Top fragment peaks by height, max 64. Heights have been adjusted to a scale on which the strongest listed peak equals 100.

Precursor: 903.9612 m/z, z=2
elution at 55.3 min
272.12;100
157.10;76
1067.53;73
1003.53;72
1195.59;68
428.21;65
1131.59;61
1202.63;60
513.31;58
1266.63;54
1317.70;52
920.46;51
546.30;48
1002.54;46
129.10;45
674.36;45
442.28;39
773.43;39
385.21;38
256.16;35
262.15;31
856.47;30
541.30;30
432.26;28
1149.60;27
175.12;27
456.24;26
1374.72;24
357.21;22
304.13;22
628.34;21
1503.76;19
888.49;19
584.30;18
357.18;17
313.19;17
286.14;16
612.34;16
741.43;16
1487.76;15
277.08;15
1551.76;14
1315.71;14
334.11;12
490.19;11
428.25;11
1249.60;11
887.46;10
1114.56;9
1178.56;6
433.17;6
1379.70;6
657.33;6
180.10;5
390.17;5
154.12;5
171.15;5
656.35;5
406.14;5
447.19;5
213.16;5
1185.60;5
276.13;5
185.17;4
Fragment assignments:
| m/z | ion |
|---|---|
| 175.12 | y1 +R |
| 262.15 | y2 +S |
| 432.26 | y4 +GL |
| 546.30 | y5 +N |
| 674.36 | y6 +Q |
| 773.43 | y7 +V |
| 920.46 | y8 +M[+15.9949] |
| 1067.53 | y9 +F |
| 1195.59 | y10 +Q |
| 1266.63 | y11 +A |
| 1379.70 | y12 +L |
| 1551.76 | y14 +GD |
| 157.10 | b1 +[+43.0058]-I |
| 256.16 | b2 +V |
| 313.19 | b3 +G |
| 428.21 | b4 +D |
| 541.30 | b5 +L |
| 612.34 | b6 +A |
| 887.46 | b8 +QF |
| 656.35 | y6-H2O |
| 657.33 | y6-NH3 |
| 856.47 | y8-CH4SO |
| 1003.53 | y9-CH4SO |
| 1131.59 | y10-CH4SO |
| 1178.56 | y10-NH3 |
| 1202.63 | y11-CH4SO |
| 1249.60 | y11-NH3 |
| 1315.71 | y12-CH4SO |
| 1487.76 | y14-CH4SO |
| 129.10 | a1 |
| 272.12 | internal VGD |
| 276.13 | internal QF |
| 286.14 | internal GDL |
| 357.18 | internal GDLA |
| 385.21 | internal VGDL |
Peptide: [+43.0058]-IVGDLAQFM[+15.9949]VQNGLSR
Conf.: fairly confident, 85%
Lower-ranked matches: other, doubtful, 15%
Molecular formula: C77H127N23O25S
Monoisotopic mass: 1805.9094 Da
Order taken from the database: G13-L14

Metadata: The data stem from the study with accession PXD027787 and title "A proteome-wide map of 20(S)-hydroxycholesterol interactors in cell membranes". In terms of species, the sample is from Mus musculus. Recorded for this sample: strain: NIH3T3; material: cell lysate; extract: biotinylated 20(S)-hydroxycholesterol probe pulldown. Digested with trypsin. For these spectra the fragmentation method was HCD.